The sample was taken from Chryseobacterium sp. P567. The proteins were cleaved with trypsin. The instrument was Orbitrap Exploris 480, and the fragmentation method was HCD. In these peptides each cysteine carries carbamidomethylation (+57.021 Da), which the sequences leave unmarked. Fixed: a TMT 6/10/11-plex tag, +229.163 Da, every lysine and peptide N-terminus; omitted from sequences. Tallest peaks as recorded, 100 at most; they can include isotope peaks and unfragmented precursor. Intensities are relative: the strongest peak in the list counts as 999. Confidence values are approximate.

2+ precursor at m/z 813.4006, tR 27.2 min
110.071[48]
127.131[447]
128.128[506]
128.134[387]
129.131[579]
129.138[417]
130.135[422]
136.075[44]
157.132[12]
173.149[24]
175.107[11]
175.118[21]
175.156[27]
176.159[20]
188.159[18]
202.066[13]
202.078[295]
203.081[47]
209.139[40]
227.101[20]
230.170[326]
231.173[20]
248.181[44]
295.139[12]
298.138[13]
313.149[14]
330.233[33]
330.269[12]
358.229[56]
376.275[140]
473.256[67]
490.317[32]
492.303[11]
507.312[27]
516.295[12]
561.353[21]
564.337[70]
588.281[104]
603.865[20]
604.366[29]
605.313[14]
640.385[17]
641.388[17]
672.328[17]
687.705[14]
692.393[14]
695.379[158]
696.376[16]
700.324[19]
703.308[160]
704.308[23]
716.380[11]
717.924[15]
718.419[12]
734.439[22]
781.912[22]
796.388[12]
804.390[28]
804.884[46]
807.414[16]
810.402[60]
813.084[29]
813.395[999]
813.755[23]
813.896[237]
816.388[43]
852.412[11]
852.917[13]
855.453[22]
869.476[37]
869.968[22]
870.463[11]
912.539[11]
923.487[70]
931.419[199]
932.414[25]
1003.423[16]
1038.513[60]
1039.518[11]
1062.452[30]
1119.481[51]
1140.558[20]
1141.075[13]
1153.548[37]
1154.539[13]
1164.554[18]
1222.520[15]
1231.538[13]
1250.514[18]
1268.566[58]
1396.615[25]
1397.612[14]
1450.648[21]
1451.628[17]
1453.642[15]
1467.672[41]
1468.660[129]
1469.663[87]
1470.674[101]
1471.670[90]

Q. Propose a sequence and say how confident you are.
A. QDDDIDMGMK
Est. probability: 99%

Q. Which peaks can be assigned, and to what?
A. tag reporter 127.131 | tag reporter 128.128 | tag reporter 128.134 | tag reporter 129.131 | tag reporter 129.138 | tag reporter 130.135 | intact tag 230.170 | intact tag 13C 231.173 | a1+ 330.233 | b1+ 358.229 | y1+ 376.275 | b2+ 473.256 | y2+ 507.312 | y3+ 564.337 | b3+ 588.281 | y4+ 695.379 | y4+ 13C 696.376 | b4+ 703.308 | b4+ 13C 704.308 | p-H2O++ 804.390 | p-NH3++ 804.884 | y5+ 810.402 | p++ 813.395 | p++ 13C 813.896 | b5+ 816.388 | y6+ 923.487 | b6+ 931.419 | b6+ 13C 932.414 | y7+ 1038.513 | y7+ 13C 1039.518 | b7+ 1062.452 | b8+ 1119.481 | y8+ 1153.548 | a9+ 1222.520 | b9+ 1250.514 | y9+ 1268.566

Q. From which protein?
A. DUF1800 domain-containing protein (EU348_16215, A0A411DQI0, Chryseobacterium indologenes), residues 380 to 389; the same sequence is also encoded elsewhere (other genes: 2).

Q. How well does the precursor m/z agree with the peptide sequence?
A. theoretical_mz=813.3994; error=+1.5 ppm.

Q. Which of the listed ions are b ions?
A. b1, b2, b3, b4, b5, b6, b7, b8 and b9.